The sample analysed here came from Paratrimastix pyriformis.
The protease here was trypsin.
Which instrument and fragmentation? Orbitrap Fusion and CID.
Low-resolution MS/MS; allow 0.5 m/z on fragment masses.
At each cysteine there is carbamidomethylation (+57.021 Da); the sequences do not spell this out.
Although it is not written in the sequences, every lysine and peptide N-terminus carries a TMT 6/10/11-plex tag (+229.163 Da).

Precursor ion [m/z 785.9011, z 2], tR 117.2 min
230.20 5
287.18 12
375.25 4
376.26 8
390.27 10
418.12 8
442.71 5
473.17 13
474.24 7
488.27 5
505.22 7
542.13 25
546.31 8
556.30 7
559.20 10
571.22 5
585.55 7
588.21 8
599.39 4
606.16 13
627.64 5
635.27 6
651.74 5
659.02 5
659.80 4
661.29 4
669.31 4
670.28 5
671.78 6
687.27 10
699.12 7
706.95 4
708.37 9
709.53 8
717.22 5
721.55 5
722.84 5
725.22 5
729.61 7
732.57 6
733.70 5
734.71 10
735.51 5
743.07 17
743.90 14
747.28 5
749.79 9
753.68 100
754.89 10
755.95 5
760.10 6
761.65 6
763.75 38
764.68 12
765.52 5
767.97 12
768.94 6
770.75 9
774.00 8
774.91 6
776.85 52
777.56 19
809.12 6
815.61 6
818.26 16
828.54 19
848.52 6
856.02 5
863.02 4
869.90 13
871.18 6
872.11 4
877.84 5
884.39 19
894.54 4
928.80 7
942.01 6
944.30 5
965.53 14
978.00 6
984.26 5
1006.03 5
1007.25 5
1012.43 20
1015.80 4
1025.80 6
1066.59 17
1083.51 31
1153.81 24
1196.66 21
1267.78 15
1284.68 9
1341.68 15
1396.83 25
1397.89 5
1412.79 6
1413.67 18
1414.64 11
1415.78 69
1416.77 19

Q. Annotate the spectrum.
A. y3 +AER at 375.25, y4 +L at 488.27, y5 +A at 559.20, y6 +Q at 687.27, y7 +M at 818.26, y8 +F at 965.53, y9 +T at 1066.59, y10 +S at 1153.81, y11 +M at 1284.68, b1 +G at 287.18, b2 +M at 418.12, b3 +S at 505.22, b4 +T at 606.16, b5 +F at 753.68, b6 +M at 884.39, b7 +Q at 1012.43, b8 +A at 1083.51, b9 +L at 1196.66, b10 +A at 1267.78, b11 +E at 1396.83, y6-H2O at 669.31, b4-H2O at 588.21, a2 at 390.27, precursor-H2O^2 at 776.85, b11 13C at 1397.89

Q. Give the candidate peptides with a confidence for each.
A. {"GMSTFMQALAER": "99%"}